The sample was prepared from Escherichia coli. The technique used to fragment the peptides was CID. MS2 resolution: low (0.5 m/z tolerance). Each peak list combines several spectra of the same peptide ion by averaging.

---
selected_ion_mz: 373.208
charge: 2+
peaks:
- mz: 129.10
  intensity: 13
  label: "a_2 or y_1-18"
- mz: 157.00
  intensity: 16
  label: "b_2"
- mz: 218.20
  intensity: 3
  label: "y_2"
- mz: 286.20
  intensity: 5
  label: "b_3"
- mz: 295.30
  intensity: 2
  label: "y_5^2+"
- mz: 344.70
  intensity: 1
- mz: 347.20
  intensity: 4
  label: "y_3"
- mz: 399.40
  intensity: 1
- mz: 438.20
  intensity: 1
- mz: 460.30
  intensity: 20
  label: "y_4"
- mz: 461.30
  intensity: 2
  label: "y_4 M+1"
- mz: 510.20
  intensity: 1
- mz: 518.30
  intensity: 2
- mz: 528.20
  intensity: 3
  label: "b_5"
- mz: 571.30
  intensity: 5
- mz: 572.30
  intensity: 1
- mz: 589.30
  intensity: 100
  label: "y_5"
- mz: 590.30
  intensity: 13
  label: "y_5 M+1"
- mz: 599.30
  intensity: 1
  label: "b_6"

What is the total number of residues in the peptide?
Peptide length = 7 residues.

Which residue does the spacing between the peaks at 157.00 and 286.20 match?
Peak-to-peak difference 129.20; matches glutamate (E), residue mass 129.04.

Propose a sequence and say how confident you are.
GVEIEAK (99%)

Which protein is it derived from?
Ferrichrome outer membrane transporter/phage receptor (fhuA, P06971), residues 602 to 608.